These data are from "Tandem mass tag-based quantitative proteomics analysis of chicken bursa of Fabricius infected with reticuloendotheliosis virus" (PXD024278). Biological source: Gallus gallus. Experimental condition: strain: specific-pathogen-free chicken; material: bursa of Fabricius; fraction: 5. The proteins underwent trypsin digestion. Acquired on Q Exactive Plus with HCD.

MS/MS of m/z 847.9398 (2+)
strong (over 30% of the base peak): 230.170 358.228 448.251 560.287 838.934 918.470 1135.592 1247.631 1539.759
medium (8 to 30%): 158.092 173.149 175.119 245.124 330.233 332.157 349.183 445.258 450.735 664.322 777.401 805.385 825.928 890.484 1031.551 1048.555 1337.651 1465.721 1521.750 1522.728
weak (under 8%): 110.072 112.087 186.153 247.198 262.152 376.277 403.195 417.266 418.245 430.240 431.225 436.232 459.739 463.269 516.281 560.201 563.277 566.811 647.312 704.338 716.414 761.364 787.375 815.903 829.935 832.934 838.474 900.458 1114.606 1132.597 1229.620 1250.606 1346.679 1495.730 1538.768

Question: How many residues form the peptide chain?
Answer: 14 residues in total.

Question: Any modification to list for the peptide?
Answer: Yes. Mods: a TMT 6/10/11-plex tag on the N-terminus.

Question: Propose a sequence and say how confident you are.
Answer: [+229.1629]-QSDSGTLITDVSSR
Conf.: high
Alternative assignments: none found

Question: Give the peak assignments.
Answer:
m/z 112.087: Imm-R-NH3
m/z 158.092: y1-NH3
m/z 175.119: y1
m/z 230.170: tag ion
m/z 245.124: y2-NH3
m/z 262.152: y2
m/z 330.233: a1
m/z 332.157: y3-NH3
m/z 349.183: y3
m/z 358.228: b1
m/z 417.266: a2
m/z 430.240: y4-H2O
m/z 431.225: y4-NH3
m/z 445.258: b2
m/z 448.251: y4
m/z 560.287: b3
m/z 563.277: y5
m/z 647.312: b4
m/z 664.322: y6
m/z 704.338: b5
m/z 777.401: y7
m/z 787.375: b6-H2O
m/z 805.385: b6
m/z 838.934: prec-H2O(2+)
m/z 890.484: y8
m/z 900.458: b7-H2O
m/z 918.470: b7
m/z 1031.551: b8
m/z 1048.555: y10
m/z 1114.606: b9-H2O
m/z 1132.597: b9
m/z 1135.592: y11
m/z 1229.620: b10-H2O
m/z 1247.631: b10
m/z 1250.606: y12
m/z 1337.651: y13
m/z 1346.679: b11